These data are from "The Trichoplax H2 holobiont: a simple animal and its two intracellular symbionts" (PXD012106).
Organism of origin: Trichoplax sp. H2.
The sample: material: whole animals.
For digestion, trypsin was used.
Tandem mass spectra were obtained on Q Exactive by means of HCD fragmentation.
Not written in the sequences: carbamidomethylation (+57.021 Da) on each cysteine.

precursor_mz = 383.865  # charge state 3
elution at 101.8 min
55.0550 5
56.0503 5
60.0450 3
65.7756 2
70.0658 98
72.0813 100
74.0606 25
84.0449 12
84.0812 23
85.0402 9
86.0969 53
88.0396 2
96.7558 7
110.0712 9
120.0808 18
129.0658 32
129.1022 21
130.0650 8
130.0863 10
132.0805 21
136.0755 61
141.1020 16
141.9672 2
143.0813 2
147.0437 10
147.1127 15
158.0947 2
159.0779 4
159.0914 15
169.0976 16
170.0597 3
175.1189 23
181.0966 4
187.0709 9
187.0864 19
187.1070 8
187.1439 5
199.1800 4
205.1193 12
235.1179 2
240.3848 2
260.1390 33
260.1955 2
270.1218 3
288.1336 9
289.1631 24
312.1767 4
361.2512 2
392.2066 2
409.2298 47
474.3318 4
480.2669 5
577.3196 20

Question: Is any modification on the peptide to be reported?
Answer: No reportable modification.

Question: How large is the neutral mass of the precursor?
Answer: With 1.00728 as the proton mass, (m/z − 1.00728) × 3 = 1148.573 Da.

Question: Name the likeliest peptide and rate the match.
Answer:
1. TWADVPAPHR [very high]

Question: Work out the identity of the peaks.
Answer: 70.0658: immonium P; 72.0813: immonium V; 74.0606: a1; 88.0396: immonium D; 110.0712: immonium H; 141.1020: PA-CO internal; 158.0947: y1-NH3; 159.0779: AD-CO internal; 159.0914: immonium W; 169.0976: PA internal; 175.1189: y1; 187.0709: AD internal; 205.1193: y3++; 235.1179: PH internal; 260.1390: a2; 270.1218: b2-H2O; 288.1336: b2; 289.1631: y5++; 312.1767: y2; 392.2066: y3-NH3; 409.2298: y3; 480.2669: y4; 577.3196: y5

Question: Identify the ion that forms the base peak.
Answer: It is immonium V at m/z 72.0813: the immonium ion of valine.

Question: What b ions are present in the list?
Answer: b2.

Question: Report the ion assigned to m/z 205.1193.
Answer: The identity of the m/z 205.1193 peak is y3++: the last 3 residues (PHR), charge 2+.